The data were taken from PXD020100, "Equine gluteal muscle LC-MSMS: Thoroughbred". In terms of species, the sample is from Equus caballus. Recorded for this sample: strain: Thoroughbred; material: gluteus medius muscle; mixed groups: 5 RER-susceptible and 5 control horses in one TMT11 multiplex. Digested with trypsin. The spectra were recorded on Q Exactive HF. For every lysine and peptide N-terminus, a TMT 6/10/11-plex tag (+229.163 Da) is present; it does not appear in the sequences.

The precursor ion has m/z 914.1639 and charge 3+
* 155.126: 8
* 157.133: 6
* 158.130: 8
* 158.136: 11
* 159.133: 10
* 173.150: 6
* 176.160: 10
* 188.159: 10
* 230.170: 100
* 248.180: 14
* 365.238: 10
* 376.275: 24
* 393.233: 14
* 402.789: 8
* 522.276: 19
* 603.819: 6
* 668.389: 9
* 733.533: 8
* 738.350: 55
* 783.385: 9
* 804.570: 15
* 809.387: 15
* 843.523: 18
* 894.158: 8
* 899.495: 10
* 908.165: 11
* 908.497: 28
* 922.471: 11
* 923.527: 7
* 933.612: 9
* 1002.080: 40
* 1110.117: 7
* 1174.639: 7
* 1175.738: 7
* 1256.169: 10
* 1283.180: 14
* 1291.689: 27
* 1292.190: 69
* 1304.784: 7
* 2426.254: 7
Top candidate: YETDAIQRTEELEEAKK
Posterior probability: 99%
PTMs: only the fixed ones | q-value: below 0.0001 | Neutral mass: 2739.470 Da | Order not shown by the fragments: T3-D4, Q7-R8, T9-E10, L12-E13
Peaks accounted for:
376.28  y1
733.53  y2
804.57  y3
402.79  y3²⁺
933.61  y4
1175.74  y6
1304.78  y7
1002.08  y13²⁺
1110.12  y15²⁺
1174.64  y16²⁺
393.23  b1
522.28  b2
738.35  b4
809.39  b5
922.47  b6
603.82  b8²⁺
783.39  b11²⁺
365.24  a1
908.17  p-H2O³⁺
908.50  p-NH3³⁺
230.17  whole tag